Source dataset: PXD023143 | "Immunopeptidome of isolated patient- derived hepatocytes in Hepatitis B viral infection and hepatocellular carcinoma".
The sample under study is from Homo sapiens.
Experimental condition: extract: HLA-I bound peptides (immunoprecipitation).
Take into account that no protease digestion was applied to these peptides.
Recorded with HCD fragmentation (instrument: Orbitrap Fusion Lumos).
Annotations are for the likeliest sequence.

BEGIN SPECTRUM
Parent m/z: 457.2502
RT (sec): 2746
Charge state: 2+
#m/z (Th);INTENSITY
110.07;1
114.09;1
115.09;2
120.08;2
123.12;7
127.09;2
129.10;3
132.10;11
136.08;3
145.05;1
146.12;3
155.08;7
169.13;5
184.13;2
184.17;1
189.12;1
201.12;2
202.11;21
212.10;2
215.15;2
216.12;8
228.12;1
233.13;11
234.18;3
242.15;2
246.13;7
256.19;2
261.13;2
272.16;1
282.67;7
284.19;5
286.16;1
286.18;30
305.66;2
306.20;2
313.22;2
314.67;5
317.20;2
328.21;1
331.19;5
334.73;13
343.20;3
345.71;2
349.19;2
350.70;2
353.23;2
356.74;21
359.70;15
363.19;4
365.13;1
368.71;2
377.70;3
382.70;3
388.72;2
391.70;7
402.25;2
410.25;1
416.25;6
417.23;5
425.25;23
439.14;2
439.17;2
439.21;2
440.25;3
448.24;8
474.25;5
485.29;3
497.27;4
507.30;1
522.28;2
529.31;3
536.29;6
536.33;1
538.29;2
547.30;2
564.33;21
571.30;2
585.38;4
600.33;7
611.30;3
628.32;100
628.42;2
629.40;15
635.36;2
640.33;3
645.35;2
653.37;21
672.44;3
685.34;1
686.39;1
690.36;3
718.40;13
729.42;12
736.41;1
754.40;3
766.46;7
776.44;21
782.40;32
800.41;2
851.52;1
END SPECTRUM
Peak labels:
ion	m/z
y1	132.10
y2	189.12
y3	286.18
y4	343.20
y5	440.25
y6	497.27
y7	653.37
y8	766.46
b2	261.13
b3	417.23
b4	474.25
b5	571.30
b5++	286.16
b6	628.32
b6++	314.67
b7++	363.19
b8	782.40
b8++	391.70
y1-H2O	114.09
b3-CH4SO	353.23
b4-CH4SO	410.25
b5-CH4SO	507.30
b6-CH4SO	564.33
b6-NH3	611.30
b6-H2O++	305.66
b8-CH4SO	718.40
b8-H2O++	382.70
a2	233.13
a6	600.33
a8	754.40
prec-CH4SO++	425.25
prec-H2O++	448.24
int. GP-CO	127.09
int. GP	155.08
int. GPG	212.10
Candidate: M(ox)LRGPGPGL
Match confidence: 99%
PTMs: oxidation on M1
Elemental formula: C39H68N12O11S
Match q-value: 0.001
Protein match: Fibronectin (FN1, P02751)
Protein's organism: Homo sapiens
Order not shown by the fragments: none